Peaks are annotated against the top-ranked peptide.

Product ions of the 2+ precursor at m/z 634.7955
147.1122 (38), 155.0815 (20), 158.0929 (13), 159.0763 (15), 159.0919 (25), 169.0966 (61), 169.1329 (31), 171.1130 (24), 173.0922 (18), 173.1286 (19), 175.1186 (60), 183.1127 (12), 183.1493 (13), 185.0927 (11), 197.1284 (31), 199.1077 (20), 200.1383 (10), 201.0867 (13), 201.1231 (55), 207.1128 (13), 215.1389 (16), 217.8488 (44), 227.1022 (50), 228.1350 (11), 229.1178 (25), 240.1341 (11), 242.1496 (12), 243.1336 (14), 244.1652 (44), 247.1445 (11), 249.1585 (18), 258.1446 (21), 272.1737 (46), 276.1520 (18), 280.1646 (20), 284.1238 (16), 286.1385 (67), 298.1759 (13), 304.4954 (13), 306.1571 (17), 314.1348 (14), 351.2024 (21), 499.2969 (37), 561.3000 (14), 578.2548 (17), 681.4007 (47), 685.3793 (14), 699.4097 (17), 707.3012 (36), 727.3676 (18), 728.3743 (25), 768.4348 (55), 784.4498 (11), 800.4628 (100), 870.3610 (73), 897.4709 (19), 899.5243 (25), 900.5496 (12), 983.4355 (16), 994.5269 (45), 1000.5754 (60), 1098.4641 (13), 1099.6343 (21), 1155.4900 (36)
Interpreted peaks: 175.12 is y1; 306.16 is y2; 578.25 is y4; 707.30 is y5; 870.36 is y6; 983.44 is y7; 1098.46 is y8; 1155.49 is y9; 171.11 is b2; 286.14 is b3; 158.09 is y1-NH3; 258.14 is a3
Match: LGDLYEE[Methyl]EMR
Est. probability: 45%
Also possible: LGDLYEEE[Methyl]MR, 45%
Same sequence; the site is what is uncertain.
From protein: Vimentin (VIM, P08670)
Location: 146-155
Organism: Homo sapiens

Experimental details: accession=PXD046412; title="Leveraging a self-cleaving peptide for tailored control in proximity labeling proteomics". The sample was taken from Homo sapiens. Conditions of this sample: material: cells; extract: streptavidin pull-down of biotinylated proteins. Protease used: trypsin. Instrument for these spectra: Q Exactive HF. Charge deconvolution was applied to those fragments whose charge was readable.